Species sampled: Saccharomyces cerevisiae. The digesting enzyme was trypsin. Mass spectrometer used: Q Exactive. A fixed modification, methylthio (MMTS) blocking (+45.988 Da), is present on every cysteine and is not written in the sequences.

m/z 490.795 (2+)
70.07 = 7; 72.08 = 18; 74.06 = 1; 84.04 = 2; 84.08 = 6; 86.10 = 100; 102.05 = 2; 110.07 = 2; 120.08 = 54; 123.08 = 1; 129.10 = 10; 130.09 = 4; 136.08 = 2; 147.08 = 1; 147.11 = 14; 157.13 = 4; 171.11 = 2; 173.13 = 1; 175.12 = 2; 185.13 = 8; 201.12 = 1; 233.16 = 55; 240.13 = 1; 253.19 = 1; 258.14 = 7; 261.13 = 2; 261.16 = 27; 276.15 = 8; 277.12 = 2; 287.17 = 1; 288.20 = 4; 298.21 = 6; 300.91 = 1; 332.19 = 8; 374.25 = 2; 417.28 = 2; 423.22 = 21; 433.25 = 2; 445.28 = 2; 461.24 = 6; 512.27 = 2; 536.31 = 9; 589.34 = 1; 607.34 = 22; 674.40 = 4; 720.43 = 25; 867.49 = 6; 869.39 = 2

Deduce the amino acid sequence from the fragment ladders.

The precursor at m/z 490.795, charge 2+, has a neutral mass of 979.575 Da.

In the y series, reading runs from the C-terminus and begins at water plus a proton (19.018):
y1 147.11: +128.09 = K
y2 276.15: +129.04 = E
y3 423.22: +147.07 = F
y4 536.31: +113.09 = L/I
y5 607.34: +71.03 = A
y6 720.43: +113.09 = L/I
y7 867.49: +147.06 = F
Remainder from the last y ion to MH+: 113.09 = L/I

b series read N-terminus first; origin at a proton (1.007):
b2 261.16: +260.15 = possibly F + L/I (order not shown)
b3 374.25: +113.09 = L/I
b4 445.28: +71.03 = A

Peptide matched to the spectrum: LFIAIFEK, computed mass 979.574 Da. Telling L from I takes more than these masses.

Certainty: 99%
Fragment ions: 86.10 -> immonium L/I; 233.16 -> a2; 120.08 -> immonium F; 261.16 -> b2; 720.43 -> y6; 607.34 -> y5; 423.22 -> y3; 147.11 -> y1; 129.10 -> y1-H2O; 536.31 -> y4; 185.13 -> int(IA); 276.15 -> y2; 332.19 -> int(FIA); 258.14 -> y2-H2O; 867.49 -> y7; 84.08 -> immonium K-NH3; 461.24 -> int(AIFE); 298.21 -> int(IAI); 130.09 -> y1-NH3; 157.13 -> int(IA-CO); 417.28 -> a4; 277.12 -> int(FE); 102.05 -> immonium E; 374.25 -> b3; 84.04 -> immonium E-H2O; 445.28 -> b4